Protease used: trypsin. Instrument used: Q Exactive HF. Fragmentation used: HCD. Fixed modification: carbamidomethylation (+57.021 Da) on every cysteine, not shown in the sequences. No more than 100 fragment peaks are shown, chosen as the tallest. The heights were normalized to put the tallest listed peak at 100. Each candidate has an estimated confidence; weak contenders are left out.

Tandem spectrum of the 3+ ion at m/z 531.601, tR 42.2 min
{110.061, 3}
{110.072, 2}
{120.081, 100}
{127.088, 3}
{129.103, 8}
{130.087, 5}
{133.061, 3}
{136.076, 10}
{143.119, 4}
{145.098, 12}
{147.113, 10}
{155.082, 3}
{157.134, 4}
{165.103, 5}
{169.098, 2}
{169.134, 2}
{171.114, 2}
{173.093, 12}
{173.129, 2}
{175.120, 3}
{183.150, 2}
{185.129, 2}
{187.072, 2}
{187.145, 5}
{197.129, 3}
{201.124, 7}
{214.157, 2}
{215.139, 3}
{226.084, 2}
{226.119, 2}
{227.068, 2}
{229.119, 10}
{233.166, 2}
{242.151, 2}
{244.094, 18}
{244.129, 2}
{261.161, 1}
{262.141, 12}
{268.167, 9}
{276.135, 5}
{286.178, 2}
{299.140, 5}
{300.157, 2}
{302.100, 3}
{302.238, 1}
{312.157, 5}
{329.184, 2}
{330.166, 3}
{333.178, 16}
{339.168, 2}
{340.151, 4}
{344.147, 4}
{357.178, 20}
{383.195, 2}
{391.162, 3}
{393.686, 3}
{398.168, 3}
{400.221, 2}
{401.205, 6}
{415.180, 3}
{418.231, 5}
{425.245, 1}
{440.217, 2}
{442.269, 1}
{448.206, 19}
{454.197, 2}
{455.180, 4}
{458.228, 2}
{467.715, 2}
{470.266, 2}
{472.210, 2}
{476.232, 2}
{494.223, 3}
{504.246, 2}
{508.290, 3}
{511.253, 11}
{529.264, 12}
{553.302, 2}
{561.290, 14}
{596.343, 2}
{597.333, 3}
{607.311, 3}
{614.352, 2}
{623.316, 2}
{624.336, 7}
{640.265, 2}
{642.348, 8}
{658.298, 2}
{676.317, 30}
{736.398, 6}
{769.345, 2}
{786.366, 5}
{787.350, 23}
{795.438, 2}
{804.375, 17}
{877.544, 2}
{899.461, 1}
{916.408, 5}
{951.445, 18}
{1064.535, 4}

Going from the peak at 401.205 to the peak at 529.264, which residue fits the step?
Subtraction gives 128.059, which matches the residue mass of glutamine (Q) (128.059).

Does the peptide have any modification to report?
No reportable modification.

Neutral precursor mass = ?
1591.781 Da, where the mass equals 3 times (m/z − 1.00728).

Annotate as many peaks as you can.
ion	m/z
immonium F	120.081
y1-H2O	129.103
y1-NH3	130.087
a2	145.098
y1	147.113
b2-H2O	155.082
b2	173.093
DA internal	187.072
TI-CO internal	187.145
TI-H2O internal	197.129
ID-CO internal	201.124
QI-CO internal	214.157
TI internal	215.139
ID internal	229.119
IF-CO internal	233.166
QI internal	242.151
DQ internal	244.094
y2-H2O	244.129
IF internal	261.161
y2	262.141
b3-H2O	268.167
FQ internal	276.135
b3	286.178
LDA internal	300.157
DAD internal	302.100
TID-H2O internal	312.157
TID internal	330.166
y3	333.178
DLD internal	344.147
IDQ internal	357.178
b4-H2O	383.195
FQD internal	391.162
y7-H2O^2	393.686
b4	401.205
y4	448.206
TIDQ internal	458.228
y8-NH3^2	467.715
IDQI internal	470.266
QDLD internal	472.210
y8^2	476.232
DQIF internal	504.246
b5-H2O	511.253
b5	529.264
y5	561.290
a6	614.352
b6-H2O	624.336
b6	642.348
y6	676.317
y7-H2O	786.366
y7-NH3	787.350
y7	804.375
b8-H2O	899.461
y8	951.445
y9	1064.535

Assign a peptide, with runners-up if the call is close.
#1 ATIDQIFQDLDADK	99%

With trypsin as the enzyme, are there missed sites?
None present.

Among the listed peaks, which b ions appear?
b2, b3, b4, b5 and b6.

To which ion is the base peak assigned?
It is immonium F at m/z 120.081: the immonium ion of phenylalanine.